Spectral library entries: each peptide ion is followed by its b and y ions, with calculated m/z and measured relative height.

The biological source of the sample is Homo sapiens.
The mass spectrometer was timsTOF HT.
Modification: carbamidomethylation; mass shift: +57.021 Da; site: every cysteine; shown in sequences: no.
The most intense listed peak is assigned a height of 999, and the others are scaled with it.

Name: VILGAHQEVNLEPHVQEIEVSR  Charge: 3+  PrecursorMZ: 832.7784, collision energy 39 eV
213.160	106	b2
262.151	35	y2
326.244	53	b3
361.219	54	y3
383.265	63	b4
430.727	41	y7++
454.302	41	b5
474.269	61	b9++
480.261	23	y8++
490.262	63	y4
531.291	70	b10++
548.791	112	y9++
587.833	41	b11++
591.361	145	b6
597.317	999	y10++
603.346	135	y5
652.354	96	b12++
661.839	127	y11++
700.880	90	b13++
718.381	23	y12++
719.420	53	b7
732.389	145	y6
769.410	190	b14++
775.402	56	y13++
818.944	38	b15++
824.936	59	y14++
848.462	76	b8
860.447	292	y7
882.973	56	b16++
889.458	182	y15++
947.495	46	b17++
947.531	64	b9
953.487	49	y16++
959.516	307	y8
1004.037	63	b18++
1022.016	69	y17++
1057.535	45	y18++
1061.574	96	b10
1068.558	56	b19++
1086.046	85	y19++
1096.575	46	y9
1118.092	47	b20++
1142.588	157	y20++
1161.608	51	b21++
1174.658	31	b11
1193.627	166	y10
1199.130	25	y21++
1303.700	127	b12
1322.670	43	y11
1435.754	31	y12
1549.797	47	y13

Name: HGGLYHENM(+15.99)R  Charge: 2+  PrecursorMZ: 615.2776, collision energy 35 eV
252.109	475	b3
365.193	253	b4
436.197	524	y3
528.257	173	b5
565.240	518	y4
665.315	999	b6
702.299	308	y5
794.358	592	b7
865.362	204	y6
908.401	228	b8
1035.468	296	y8
1092.489	358	y9

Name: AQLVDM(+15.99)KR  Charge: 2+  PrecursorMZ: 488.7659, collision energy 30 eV
313.187	316	b3
450.249	169	y3
565.276	175	y4
664.345	705	y5
777.429	999	y6

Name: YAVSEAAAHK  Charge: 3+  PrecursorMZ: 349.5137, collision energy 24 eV
235.108	198	b2
284.172	219	y2
334.176	315	b3
355.209	575	y3
357.182	198	y7++
406.717	999	y8++
426.246	616	y4
497.283	527	y5
626.326	329	y6
713.358	554	y7
812.426	404	y8